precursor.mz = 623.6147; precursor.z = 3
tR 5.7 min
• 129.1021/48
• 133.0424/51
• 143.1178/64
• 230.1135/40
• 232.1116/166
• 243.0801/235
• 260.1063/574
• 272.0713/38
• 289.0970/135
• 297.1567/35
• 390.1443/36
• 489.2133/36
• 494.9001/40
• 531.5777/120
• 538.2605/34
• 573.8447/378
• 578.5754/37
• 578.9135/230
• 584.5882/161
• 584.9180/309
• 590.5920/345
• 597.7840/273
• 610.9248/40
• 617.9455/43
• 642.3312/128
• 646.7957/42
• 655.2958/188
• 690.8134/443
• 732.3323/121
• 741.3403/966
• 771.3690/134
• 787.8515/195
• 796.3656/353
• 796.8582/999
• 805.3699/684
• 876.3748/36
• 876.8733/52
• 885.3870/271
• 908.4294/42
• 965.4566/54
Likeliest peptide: VC[+57.0215]QTADTQGHEHQTTR [almost certain]
Mods: carbamidomethylation on C2
Theoretical neutral mass: 1867.8231 Da
Mass error: -0.5 ppm
Explained intensity: 76%
Bonds covered: 10 of 15
From protein: Zinc finger protein Rlf (RLF, Q13129)
Protein's organism: Homo sapiens
Neutral mass: 1867.822 Da
Stretches of unproven order: T7-Q8, H12-R16
Peak identities: y5 at 642.3312; y6 +E at 771.3690; y7 +H at 908.4294; y8 +G at 965.4566; y10++ +TQ at 597.7840; y11++ +D at 655.2958; y12++ +A at 690.8134; y13++ +T at 741.3403; y14++ +Q at 805.3699; y15++ +C[+57.0215] at 885.3870; y15+++ at 590.5920; b2 +VC[+57.0215] at 260.1063; b4 +QT at 489.2133; y9-H2O++ at 538.2605; y13-H2O++ at 732.3323; y14-H2O++ at 796.3656; y14-NH3++ at 796.8582; y15-H2O++ at 876.3748; y15-NH3++ at 876.8733; a2 at 232.1116; precursor-NH3+++ at 617.9455; internal QT at 230.1135; internal C[+57.0215]Q at 289.0970; internal C[+57.0215]QT at 390.1443; immonium C(cam) at 133.0424

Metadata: The sample derives from Homo sapiens. Sample details: strain: U2OS; treatment: untreated; time: 0 h; extract: His10-SUMO-2 conjugate purification (denaturing). The enzyme used for digestion was trypsin. Fragmentation | HCD.